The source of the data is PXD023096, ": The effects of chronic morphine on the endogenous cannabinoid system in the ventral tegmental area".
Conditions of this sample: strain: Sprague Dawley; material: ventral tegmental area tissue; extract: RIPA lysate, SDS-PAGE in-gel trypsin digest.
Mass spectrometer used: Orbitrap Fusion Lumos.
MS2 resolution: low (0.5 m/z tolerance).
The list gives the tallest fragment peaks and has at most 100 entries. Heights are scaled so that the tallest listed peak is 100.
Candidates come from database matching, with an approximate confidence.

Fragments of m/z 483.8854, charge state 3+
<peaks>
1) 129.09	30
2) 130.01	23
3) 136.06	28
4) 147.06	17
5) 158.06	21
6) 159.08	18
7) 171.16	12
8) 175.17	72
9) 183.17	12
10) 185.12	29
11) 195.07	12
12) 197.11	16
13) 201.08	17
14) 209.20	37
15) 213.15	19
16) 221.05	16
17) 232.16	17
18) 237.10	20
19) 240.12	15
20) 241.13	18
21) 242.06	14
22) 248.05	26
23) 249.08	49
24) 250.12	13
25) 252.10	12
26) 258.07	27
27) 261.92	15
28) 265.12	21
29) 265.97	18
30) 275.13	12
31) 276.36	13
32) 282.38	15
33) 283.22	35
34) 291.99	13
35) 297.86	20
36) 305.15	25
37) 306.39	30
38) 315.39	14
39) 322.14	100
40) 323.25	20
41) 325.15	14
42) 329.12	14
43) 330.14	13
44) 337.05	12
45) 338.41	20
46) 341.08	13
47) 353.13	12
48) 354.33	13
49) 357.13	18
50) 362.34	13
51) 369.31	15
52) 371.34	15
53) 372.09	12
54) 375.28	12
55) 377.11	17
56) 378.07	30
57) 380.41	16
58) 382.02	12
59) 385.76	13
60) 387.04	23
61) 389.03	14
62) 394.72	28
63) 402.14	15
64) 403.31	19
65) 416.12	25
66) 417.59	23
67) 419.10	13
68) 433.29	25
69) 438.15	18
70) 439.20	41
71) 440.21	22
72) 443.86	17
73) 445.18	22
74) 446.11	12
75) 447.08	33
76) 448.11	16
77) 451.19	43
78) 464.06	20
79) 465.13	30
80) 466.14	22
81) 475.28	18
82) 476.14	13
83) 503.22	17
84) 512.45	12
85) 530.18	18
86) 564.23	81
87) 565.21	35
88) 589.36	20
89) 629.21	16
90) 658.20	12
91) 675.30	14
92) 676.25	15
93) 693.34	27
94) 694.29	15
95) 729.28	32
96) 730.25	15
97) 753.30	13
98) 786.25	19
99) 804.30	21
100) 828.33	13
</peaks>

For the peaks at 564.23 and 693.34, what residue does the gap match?
With a residue mass of 129.04, glutamate (E) matches the gap of 129.11.

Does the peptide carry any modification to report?
Modified: yes (oxidation on M5).

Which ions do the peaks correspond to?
[(175.17, "y1 +R"), (322.14, "y2 +F"), (451.19, "y3 +E"), (564.23, "y4 +L"), (693.34, "y5 +E"), (629.21, "b5"), (443.86, "b7++ +QE"), (158.06, "y1-NH3"), (305.15, "y2-NH3"), (248.05, "b2-H2O"), (249.08, "b2-NH3"), (377.11, "b3-H2O"), (378.07, "b3-NH3"), (465.13, "b4-NH3"), (565.21, "y4 M+1"), (694.29, "y5 M+1")]

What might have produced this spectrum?
QHESM[Oxidation]QELEFR, probability 99%

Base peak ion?
Peak at m/z 322.14, assigned y2: the last 2 residues (FR), charge 1+.

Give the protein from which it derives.
Serine/threonine-protein kinase TAO1 (Taok1, O88664), residues 655 to 665.

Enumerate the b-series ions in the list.
b5 and b7.

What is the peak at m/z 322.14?
That peak, m/z 322.14, is y2: the last 2 residues (FR), charge 1+.